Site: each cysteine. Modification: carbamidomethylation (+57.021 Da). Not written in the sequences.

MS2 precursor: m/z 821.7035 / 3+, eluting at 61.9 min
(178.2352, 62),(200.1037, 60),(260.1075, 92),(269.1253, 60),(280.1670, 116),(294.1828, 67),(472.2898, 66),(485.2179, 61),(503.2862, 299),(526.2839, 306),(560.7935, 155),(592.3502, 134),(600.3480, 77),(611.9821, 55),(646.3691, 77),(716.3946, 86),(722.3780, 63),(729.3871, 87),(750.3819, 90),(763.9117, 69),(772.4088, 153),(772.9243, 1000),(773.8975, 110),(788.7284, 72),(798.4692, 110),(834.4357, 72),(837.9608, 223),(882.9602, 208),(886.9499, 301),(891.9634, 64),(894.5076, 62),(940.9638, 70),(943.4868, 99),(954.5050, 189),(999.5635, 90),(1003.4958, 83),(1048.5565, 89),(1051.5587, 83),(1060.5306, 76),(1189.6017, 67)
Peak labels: 472.29 is y4, 600.35 is y6, 729.39 is y7, 954.51 is y10, 1051.56 is y11, 526.28 is y11++, 260.11 is b2, 560.79 is y12-H3PO4++, 891.96 is y20-H3PO4++, 485.22 is b5-H3PO4, 1060.53 is b12-H3PO4
Ranking:
  VCVGS(ph)PPGPGLGSS(ph)PPGAEGAPSLR	0.85
  VCVGS(ph)PPGPGLGS(ph)SPPGAEGAPSLR	0.05
Precursor mass error: +7.5 ppm | Matched intensity: 24% | Backbone bonds with an ion: 6 of 24 | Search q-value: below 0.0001 | From protein: Serine/threonine-protein kinase ULK2 (Ulk2, Q9QY01)

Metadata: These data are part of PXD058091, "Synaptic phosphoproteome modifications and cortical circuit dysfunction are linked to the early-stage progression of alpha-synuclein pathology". Species: Mus musculus. Conditions of this sample: strain: C57; material: sensorimotor cortex homogenate; treatment: alpha-synuclein preformed fibrils; time: 3 months post-injection; extract: phosphopeptide enrichment (PolyMAC). Protein digestion was performed with trypsin. Mass spectrometer: Orbitrap Fusion Lumos. Fragmentation method: HCD.